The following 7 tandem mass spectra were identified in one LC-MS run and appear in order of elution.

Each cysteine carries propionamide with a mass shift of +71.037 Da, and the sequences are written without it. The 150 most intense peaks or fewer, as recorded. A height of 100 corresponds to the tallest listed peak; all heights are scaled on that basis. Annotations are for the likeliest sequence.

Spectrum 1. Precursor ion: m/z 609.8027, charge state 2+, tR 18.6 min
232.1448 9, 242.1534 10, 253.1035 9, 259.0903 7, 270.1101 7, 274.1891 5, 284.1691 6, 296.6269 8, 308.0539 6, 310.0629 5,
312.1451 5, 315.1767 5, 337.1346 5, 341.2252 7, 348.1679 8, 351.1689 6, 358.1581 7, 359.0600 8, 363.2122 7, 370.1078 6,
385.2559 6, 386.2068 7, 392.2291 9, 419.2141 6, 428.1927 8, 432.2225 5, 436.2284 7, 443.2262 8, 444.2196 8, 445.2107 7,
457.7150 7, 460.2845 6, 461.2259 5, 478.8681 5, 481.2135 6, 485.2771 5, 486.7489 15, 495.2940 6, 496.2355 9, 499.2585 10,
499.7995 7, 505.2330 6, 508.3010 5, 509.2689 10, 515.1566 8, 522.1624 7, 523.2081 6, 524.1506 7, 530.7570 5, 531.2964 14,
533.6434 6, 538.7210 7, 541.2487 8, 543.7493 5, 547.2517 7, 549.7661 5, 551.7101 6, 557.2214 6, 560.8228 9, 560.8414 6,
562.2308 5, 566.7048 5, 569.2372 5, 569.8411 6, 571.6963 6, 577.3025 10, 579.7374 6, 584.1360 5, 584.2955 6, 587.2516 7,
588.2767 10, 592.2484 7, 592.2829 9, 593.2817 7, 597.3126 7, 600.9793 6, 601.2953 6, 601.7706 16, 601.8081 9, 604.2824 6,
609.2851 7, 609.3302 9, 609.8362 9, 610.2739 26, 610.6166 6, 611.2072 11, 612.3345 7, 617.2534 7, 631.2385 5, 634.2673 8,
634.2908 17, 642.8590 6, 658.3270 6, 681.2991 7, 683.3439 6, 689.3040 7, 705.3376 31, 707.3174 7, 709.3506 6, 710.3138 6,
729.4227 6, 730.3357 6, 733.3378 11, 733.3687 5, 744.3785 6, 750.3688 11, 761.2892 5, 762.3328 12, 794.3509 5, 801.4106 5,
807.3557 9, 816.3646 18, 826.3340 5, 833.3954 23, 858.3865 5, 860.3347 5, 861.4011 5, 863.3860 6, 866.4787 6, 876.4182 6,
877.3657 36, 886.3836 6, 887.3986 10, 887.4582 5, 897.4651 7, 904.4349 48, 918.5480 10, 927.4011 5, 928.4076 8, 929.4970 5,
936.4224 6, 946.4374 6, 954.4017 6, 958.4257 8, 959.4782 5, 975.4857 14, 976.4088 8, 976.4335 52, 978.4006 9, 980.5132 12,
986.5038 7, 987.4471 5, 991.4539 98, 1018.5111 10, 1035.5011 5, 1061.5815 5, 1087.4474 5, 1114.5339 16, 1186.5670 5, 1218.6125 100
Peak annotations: 274.1891 is y2 +VR | 531.2964 is y4 +QE | 705.3376 is y5 +C | 833.3954 is y6 +Q | 904.4349 is y7 +A | 991.4539 is y8 +S | 496.2355 is y8^2 | 386.2068 is b4 | 816.3646 is b7 +QCQ | 887.3986 is y7-17 | 927.4011 is b8-18 | 601.2953 is p-17^2
Peptide candidates:
#1 NLSAQCQEVR 0.99
Chemical formula: C48H83N17O18S | Error: +7.0 ppm | From protein: Rho guanine nucleotide exchange factor 7 (ARHGEF7, Q14155) | Location: 443-452 | Precursor neutral mass: 1217.591 Da

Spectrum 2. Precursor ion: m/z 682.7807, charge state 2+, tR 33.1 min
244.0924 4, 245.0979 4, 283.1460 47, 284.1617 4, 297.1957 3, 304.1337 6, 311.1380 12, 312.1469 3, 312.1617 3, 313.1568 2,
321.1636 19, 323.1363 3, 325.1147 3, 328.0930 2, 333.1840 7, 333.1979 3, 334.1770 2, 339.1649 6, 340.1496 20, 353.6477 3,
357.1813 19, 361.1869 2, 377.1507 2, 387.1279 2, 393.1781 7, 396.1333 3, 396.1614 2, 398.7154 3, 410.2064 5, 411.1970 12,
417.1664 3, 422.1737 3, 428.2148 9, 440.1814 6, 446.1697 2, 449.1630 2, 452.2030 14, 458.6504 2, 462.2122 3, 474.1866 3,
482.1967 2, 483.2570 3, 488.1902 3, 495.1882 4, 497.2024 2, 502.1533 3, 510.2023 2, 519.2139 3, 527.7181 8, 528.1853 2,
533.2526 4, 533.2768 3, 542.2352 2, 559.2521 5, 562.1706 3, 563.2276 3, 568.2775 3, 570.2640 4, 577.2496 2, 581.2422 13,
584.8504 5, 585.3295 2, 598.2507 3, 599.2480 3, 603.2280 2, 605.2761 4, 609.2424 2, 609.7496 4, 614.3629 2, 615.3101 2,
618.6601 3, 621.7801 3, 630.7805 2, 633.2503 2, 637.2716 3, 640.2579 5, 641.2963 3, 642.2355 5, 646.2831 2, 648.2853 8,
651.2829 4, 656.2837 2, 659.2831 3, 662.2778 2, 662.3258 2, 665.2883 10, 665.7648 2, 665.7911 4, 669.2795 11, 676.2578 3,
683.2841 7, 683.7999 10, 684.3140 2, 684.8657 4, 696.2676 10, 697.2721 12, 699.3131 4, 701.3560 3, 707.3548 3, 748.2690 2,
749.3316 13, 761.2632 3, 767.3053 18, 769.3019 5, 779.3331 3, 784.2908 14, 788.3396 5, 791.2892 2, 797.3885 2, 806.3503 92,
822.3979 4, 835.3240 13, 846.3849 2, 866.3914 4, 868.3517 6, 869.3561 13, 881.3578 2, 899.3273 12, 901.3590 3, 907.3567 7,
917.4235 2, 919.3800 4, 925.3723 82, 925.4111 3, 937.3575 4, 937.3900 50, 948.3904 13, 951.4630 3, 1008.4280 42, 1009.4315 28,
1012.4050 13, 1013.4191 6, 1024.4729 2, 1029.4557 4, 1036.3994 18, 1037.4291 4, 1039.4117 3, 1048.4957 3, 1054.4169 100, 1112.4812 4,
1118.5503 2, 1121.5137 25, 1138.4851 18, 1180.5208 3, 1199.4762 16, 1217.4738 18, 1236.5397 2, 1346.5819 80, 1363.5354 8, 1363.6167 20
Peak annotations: 452.2030 is y3 +MCK | 581.2422 is y4 +E | 696.2676 is y5 +D | 767.3053 is y6 +A | 868.3517 is y7 +T | 925.3723 is y8 +G | 1054.4169 is y9 +E | 527.7181 is y9^2 | 1217.4738 is y10 +Y | 609.2424 is y10^2 | 311.1380 is b2 +FY | 440.1814 is b3 +E | 497.2024 is b4 +G | 598.2507 is b5 +T | 669.2795 is b6 +A | 304.1337 is y2-17 | 563.2276 is y4-18 | 907.3567 is y8-18 | 1036.3994 is y9-18 | 1199.4762 is y10-18 | 422.1737 is b3-18 | 651.2829 is b6-18 | 283.1460 is a2 | 641.2963 is a6
Peptide candidates:
#1 FYEGTADEMCK 0.99
Chemical formula: C58H85N13O21S2 | Error: +3.2 ppm | From protein: Hydroxyacylglutathione hydrolase, mitochondrial (HAGH, Q16775) | Location: 192-202 | Precursor neutral mass: 1363.547 Da

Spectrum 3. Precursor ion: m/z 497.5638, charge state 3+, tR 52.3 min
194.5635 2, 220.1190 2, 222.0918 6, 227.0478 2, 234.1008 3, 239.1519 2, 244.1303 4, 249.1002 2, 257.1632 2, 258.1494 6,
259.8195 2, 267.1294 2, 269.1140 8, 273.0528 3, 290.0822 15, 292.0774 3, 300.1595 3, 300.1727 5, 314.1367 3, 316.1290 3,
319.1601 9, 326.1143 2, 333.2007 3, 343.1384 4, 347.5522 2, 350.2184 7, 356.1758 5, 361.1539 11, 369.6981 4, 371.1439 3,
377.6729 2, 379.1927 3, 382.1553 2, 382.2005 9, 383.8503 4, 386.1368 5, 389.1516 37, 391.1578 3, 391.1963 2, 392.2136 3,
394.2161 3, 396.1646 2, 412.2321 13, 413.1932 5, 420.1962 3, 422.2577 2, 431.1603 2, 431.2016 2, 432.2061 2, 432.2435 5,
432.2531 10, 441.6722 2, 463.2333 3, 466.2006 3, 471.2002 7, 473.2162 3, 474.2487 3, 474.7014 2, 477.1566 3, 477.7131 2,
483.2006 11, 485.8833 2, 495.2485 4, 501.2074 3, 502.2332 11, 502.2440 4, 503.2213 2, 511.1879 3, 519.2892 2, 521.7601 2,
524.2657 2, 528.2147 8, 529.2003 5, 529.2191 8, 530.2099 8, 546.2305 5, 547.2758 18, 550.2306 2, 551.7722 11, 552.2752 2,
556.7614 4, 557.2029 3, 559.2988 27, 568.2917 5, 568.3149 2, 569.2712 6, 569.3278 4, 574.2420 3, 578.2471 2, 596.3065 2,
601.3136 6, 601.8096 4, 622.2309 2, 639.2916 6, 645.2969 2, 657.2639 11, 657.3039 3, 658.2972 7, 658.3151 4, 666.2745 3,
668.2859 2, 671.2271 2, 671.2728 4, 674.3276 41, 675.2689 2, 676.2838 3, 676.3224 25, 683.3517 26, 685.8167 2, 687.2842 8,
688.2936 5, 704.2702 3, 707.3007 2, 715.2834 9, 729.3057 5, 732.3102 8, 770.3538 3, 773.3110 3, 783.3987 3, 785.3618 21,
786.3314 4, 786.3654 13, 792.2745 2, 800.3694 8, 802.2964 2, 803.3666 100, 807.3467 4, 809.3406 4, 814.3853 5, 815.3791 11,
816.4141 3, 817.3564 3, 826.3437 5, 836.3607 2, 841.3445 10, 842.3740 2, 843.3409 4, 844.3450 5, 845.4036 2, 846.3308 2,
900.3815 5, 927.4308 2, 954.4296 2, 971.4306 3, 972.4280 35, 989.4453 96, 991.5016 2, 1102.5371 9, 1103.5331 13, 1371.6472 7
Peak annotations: 412.2321 is y3 +HQK | 559.2988 is y4 +F | 674.3276 is y5 +D | 803.3666 is y6 +E | 989.4453 is y7 +W | 1102.5371 is y8 +L | 551.7722 is y8^2 | 601.3136 is y9^2 +V | 290.0822 is b2 +CD | 389.1516 is b3 +V | 502.2332 is b4 +L | 817.3564 is b6 +WE | 257.1632 is y2-18 | 258.1494 is y2-17 | 657.3039 is y5-17 | 785.3618 is y6-18 | 786.3314 is y6-17 | 971.4306 is y7-18 | 972.4280 is y7-17 | 371.1439 is b3-18 | 361.1539 is a3 | 300.1727 is LW internal | 316.1290 is WE internal | 413.1932 is FHQ internal | 431.1603 is WED internal | 552.2752 is y8^2 M+1 | 601.8096 is y9^2 M+1 | 786.3654 is y6-18 M+1
Peptide candidates:
#1 CDVLWEDFHQK 0.99
Chemical formula: C67H95N17O20S | Error: +2.4 ppm | From protein: Amphiphysin (AMPH, P49418) | Location: 102-112 | Precursor neutral mass: 1489.670 Da

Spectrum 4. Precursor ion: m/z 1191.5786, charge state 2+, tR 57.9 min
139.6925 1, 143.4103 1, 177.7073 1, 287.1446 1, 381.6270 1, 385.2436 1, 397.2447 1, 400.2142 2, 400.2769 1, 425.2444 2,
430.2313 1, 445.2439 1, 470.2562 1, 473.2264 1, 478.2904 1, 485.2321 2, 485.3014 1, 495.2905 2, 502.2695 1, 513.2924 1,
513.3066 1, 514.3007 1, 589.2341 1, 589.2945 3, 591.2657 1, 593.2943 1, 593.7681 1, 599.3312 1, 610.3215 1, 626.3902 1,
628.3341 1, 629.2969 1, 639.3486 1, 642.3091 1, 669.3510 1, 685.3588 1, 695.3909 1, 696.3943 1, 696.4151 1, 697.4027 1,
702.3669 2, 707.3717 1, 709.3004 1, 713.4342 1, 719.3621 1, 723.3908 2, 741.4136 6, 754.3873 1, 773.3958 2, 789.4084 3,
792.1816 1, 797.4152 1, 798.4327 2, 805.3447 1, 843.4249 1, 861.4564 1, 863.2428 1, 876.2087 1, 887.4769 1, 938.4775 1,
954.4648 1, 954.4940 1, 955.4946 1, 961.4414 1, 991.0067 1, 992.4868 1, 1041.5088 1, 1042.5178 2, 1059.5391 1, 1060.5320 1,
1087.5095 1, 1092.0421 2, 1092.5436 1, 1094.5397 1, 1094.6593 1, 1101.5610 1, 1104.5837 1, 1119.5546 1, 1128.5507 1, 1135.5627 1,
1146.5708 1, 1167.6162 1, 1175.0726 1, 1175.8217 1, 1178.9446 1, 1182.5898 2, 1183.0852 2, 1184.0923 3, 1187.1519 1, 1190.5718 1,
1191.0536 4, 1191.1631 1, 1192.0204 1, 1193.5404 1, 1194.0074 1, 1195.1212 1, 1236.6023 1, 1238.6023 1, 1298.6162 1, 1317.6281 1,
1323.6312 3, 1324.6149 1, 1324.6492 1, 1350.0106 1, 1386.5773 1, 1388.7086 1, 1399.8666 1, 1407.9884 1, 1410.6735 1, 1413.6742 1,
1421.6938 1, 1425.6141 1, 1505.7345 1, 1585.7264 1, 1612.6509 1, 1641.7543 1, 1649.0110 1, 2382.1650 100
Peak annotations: 445.2439 is y4 | 502.2695 is y5 +G | 589.2945 is y6 +S | 702.3669 is y7 +L | 789.4084 is y8 +S | 1135.5627 is y12 | 1236.6023 is y13 +T | 1323.6312 is y14 +S | 1410.6735 is y15 +S | 1641.7543 is y18 +GSS | 1092.0421 is y23^2 | 400.2142 is b4 | 513.3066 is b5 +I | 628.3341 is b6 +D | 741.4136 is b7 +L | 798.4327 is b8 +G | 1059.5391 is b11 +SSS | 1146.5708 is b12 +S | 1421.6938 is b15 +TSS | 485.2321 is y5-17 | 685.3588 is y7-17 | 843.4249 is y9-17 | 495.2905 is b5-18 | 610.3215 is b6-18 | 723.3908 is b7-18 | 954.4940 is b10-18 | 1041.5088 is b11-18 | 1042.5178 is b11-17 | 1128.5507 is b12-18 | 1317.6281 is b14-17 | 1182.5898 is p-18^2 | 2382.1650 is p | 1092.5436 is y23^2 M+1 | 1183.0852 is p-18^2 M+1
Peptide candidates:
#1 AQSLIDLGSSSSTSSTASLSGNSPK 0.90
Chemical formula: C96H164N28O42 | Error: -5.5 ppm | From protein: Intersectin-2 (ITSN2, Q9NZM3) | Location: 208-232 | Precursor neutral mass: 2381.143 Da

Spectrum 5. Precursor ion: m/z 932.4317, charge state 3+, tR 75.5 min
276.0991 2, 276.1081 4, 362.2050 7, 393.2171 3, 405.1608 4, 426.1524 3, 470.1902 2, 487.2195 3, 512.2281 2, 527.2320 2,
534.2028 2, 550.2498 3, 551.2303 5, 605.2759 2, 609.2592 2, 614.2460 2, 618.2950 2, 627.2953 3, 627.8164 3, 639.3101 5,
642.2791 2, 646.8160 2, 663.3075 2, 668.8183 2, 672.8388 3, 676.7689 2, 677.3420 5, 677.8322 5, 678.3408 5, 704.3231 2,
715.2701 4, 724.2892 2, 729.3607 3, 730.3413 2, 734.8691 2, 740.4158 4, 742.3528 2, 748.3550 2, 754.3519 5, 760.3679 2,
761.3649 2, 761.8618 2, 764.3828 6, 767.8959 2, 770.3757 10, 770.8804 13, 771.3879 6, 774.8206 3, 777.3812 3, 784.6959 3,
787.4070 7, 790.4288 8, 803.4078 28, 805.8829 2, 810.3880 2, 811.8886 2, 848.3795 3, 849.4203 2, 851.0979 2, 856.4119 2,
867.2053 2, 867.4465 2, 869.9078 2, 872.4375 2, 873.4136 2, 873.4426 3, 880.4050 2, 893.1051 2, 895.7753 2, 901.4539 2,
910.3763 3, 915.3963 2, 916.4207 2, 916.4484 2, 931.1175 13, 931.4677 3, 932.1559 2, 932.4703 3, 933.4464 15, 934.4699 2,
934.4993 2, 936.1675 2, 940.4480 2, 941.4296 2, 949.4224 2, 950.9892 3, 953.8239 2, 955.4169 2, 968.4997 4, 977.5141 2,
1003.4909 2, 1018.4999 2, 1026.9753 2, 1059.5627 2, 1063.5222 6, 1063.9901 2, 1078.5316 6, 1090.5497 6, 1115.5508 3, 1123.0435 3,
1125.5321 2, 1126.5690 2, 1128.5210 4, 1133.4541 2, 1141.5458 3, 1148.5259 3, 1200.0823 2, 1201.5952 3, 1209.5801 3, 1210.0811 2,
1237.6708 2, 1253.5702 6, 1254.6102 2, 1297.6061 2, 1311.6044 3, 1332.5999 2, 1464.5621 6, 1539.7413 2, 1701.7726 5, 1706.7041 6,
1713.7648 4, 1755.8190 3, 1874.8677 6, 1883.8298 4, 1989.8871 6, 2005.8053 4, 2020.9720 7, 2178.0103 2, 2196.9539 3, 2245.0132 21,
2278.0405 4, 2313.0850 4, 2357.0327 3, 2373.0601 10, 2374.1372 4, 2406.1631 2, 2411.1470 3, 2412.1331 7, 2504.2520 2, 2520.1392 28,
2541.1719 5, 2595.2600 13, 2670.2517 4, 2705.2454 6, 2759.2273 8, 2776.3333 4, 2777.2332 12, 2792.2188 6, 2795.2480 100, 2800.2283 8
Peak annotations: 362.2050 is y4 | 677.3420 is y7 +DIS | 790.4288 is y8 +L | 1090.5497 is y10 +NW | 2245.0132 is y20 | 2373.0601 is y21 +Q | 2520.1392 is y22 +F | 276.0991 is b2 +CT | 551.2303 is b4 +FQ | 1133.4541 is b9 | 910.3763 is b15^2 | 2005.8053 is b16 +W | 1201.5952 is y11-18 | 405.1608 is b3-18 | 534.2028 is b4-17 | 2795.2480 is p
Peptide candidates:
#1 CTFQGDCVHSENLENWLDISSGAK 0.90
Chemical formula: C118H179N33O42S2 | Error: +14.5 ppm | From protein: Plexin-C1 (PLXNC1, O60486) | Location: 481-504 | Precursor neutral mass: 2794.273 Da

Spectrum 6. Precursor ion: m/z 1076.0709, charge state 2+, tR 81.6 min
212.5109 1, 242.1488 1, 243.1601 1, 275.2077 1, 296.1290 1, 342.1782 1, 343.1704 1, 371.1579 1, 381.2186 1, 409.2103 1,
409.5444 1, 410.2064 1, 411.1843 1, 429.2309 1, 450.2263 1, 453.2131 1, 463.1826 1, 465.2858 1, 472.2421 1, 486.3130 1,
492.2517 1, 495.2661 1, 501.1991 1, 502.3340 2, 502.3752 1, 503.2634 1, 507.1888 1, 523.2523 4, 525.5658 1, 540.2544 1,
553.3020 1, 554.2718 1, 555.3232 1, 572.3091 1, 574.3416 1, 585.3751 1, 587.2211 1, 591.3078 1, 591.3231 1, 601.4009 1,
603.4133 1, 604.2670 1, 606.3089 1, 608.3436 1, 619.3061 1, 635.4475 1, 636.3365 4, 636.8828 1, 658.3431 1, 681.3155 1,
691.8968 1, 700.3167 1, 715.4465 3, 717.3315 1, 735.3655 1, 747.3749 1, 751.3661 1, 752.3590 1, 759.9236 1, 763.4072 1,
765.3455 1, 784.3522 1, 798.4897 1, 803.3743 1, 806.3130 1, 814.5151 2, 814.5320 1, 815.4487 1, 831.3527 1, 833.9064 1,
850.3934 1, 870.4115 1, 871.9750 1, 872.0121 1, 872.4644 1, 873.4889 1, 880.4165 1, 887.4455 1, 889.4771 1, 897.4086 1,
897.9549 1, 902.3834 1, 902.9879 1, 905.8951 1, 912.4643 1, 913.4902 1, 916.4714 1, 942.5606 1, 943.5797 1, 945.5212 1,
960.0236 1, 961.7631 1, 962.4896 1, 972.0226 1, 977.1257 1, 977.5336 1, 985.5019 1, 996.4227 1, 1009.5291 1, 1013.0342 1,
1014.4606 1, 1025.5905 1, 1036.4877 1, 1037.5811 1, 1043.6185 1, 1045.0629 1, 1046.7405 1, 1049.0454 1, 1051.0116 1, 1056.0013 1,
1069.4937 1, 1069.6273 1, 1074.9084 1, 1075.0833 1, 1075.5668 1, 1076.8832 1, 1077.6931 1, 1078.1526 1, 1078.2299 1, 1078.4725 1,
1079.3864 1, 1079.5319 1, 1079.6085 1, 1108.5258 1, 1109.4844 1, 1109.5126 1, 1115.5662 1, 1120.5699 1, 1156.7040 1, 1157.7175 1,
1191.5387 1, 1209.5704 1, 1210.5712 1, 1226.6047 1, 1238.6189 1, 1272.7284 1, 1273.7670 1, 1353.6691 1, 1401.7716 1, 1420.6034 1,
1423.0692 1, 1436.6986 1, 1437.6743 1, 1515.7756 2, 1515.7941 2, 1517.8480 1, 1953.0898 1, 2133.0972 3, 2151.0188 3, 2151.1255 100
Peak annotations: 275.2077 is y2 +KK | 502.3340 is y4 +NL | 601.4009 is y5 +V | 715.4465 is y6 +N | 814.5151 is y7 +V | 1043.6185 is y9 +TQ | 1156.7040 is y10 +L | 1515.7941 is y13 +DED | 871.9750 is y15^2 +NI | 409.2103 is b4 | 523.2523 is b5 +N | 636.3365 is b6 +I | 751.3661 is b7 +D | 1108.5258 is b10 +EDL | 1209.5704 is b11 +T | 1436.6986 is b13 +QV | 619.3061 is b6-17 | 608.3436 is a6 | 2151.1255 is p | 1157.7175 is y10 M+1
Peptide candidates:
#1 [Gln->pyro-Glu]-QSPINIDEDLTQVNVNLKK 0.90
Chemical formula: C93H155N25O33 | Error: +2.5 ppm | From protein: Receptor-type tyrosine-protein phosphatase zeta (PTPRZ1, P23471) | Location: 61-79 | Precursor neutral mass: 2150.127 Da

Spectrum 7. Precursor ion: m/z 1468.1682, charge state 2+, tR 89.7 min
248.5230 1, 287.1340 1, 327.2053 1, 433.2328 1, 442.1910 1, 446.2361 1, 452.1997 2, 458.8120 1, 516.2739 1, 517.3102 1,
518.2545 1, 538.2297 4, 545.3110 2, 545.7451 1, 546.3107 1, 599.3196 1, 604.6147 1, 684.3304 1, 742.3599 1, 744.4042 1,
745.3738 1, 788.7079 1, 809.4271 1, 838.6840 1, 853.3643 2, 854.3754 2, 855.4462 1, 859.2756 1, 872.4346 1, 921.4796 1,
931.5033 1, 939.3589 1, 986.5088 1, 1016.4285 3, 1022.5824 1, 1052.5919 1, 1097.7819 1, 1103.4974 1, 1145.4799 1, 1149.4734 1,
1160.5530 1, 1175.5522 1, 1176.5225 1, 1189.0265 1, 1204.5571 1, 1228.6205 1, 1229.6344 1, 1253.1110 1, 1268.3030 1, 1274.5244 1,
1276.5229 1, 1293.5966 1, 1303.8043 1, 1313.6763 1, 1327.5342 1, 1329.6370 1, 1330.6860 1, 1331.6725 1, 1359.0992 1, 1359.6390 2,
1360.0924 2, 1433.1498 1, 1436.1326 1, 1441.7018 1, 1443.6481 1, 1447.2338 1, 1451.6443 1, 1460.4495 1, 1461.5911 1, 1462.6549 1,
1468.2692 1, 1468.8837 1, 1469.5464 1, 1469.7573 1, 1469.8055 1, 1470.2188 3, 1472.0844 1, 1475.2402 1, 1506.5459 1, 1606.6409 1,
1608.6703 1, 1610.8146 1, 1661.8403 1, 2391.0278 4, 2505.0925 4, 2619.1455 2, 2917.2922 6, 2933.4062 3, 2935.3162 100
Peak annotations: 538.2297 is y4 | 853.3643 is y7 +SDI | 1016.4285 is y8 +Y | 1145.4799 is y9 +E | 1274.5244 is y10 +E | 1606.6409 is y13 +FNA | 854.3754 is y14^2 +T | 2391.0278 is y20 | 1359.0992 is y23^2 +VNL | 545.3110 is b5 | 986.5088 is b9 | 1228.6205 is b11 +EL | 1661.8403 is b15 | 1327.5342 is y11-18 | 517.3102 is a5 | 2935.3162 is p | 546.3107 is b5 M+1 | 1229.6344 is b11 M+1
Peptide candidates:
#1 AFVNLPTENELTFNAEEYSDISEM[Oxidation]R 0.90
Chemical formula: C127H191N31O47S | Error: -0.4 ppm | From protein: Nck-associated protein 1 (NCKAP1, Q9Y2A7) | Location: 813-837 | Precursor neutral mass: 2934.322 Da

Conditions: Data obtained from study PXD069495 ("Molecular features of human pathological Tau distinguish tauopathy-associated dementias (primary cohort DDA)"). Source organism: Homo sapiens. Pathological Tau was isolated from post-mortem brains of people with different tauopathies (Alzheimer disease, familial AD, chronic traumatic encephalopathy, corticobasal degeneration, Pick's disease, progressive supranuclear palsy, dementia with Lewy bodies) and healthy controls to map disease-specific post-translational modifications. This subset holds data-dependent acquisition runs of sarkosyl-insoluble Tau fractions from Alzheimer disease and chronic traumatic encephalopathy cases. Recorded for this sample: material: cerebral cortex; clinical group: chronic traumatic encephalopathy; extract: sarkosyl-insoluble fraction. Protein digestion was performed with trypsin. Acquired on timsTOF Pro.